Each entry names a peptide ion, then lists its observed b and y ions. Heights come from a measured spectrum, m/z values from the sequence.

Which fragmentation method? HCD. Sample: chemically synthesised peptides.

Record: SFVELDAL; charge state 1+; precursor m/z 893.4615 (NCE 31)
132.102 ... 20 = y1 | 203.139 ... 120 = y2 | 235.108 ... 1000 = b2 | 318.166 ... 50 = y3 | 334.176 ... 750 = b3 | 431.250 ... 40 = y4 | 463.219 ... 620 = b4 | 576.303 ... 100 = b5 |
691.330 ... 90 = b6 | 762.367 ... 40 = b7

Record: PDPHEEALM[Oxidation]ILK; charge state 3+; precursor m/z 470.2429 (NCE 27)
147.113 ... 170 = y1 | 213.087 ... 410 = b2 | 224.103 ... 90 = b4^2 | 260.197 ... 80 = y2 | 288.624 ... 170 = b5^2 | 317.204 ... 10 = y5^2 | 352.722 ... 10 = y6^2 | 353.146 ... 200 = b6^2 |
373.281 ... 50 = y3 | 388.664 ... 100 = b7^2 | 445.206 ... 70 = b8^2 | 447.199 ... 140 = b4 | 518.724 ... 340 = b9^2 | 520.316 ... 100 = y4 | 550.294 ... 320 = y9^2 | 575.266 ... 60 = b10^2 |
576.241 ... 30 = b5 | 598.821 ... 1000 = y10^2 | 633.400 ... 90 = y5 | 656.334 ... 130 = y11^2 | 704.438 ... 160 = y6 | 705.284 ... 10 = b6 | 776.321 ... 50 = b7 | 833.480 ... 110 = y7 |
889.405 ... 30 = b8 | 962.523 ... 110 = y8 | 1036.440 ... 40 = b9 | 1149.525 ... 20 = b10

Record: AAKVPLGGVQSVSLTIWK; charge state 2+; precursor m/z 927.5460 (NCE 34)
143.081 ... 40 = b2 | 147.113 ... 80 = y1 | 271.176 ... 270 = b3 | 333.192 ... 190 = y2 | 370.245 ... 1000 = b4 | 446.276 ... 40 = y3 | 547.324 ... 80 = y4 | 660.408 ... 40 = y5 |
742.927 ... 110 = y14^2 | 747.440 ... 150 = y6 | 846.508 ... 60 = y7 | 933.540 ... 80 = y8 | 1061.599 ... 60 = y9 | 1217.689 ... 40 = y11 | 1274.710 ... 140 = y12 | 1387.794 ... 50 = y13 |
1484.847 ... 660 = y14 | 1583.916 ... 40 = y15